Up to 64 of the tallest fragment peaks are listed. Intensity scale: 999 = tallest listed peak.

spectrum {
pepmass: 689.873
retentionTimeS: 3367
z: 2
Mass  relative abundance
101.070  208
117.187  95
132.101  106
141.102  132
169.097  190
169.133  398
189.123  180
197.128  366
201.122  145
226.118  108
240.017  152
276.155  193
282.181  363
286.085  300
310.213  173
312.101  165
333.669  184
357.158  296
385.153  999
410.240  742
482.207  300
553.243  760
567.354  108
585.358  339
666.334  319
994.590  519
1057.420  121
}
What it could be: {"C[+125.0477]GVPAIQPVLSGL": "90%"}
What each peak is:
| m/z | ion |
|---|---|
| 101.070 | imm(Q) |
| 132.101 | y1 |
| 141.102 | int. PA-CO |
| 169.097 | int. PA |
| 169.133 | int. VP-CO |
| 189.123 | y2 |
| 197.128 | int. VP |
| 201.122 | int. LS |
| 226.118 | int. QP |
| 276.155 | y3 |
| 282.181 | int. PAI |
| 286.085 | b2 |
| 310.213 | int. PVL |
| 357.158 | a3 |
| 385.153 | b3 |
| 410.240 | int. PAIQ |
| 482.207 | b4 |
| 553.243 | b5 |
| 567.354 | y6-H2O |
| 585.358 | y6 |
| 666.334 | b6 |
| 994.590 | y10 |

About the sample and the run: The material is from Homo sapiens. The sample: strain: HEK293T; material: cells, anti-FLAG immunoprecipitate (DVL3 gel band); genotype: FLAG-DVL3 overexpression; treatment: TTBK2 co-expression; extract: unenriched digest. The proteins were cleaved with trypsin. Fragment spectra were generated by HCD and measured on LTQ Orbitrap Elite.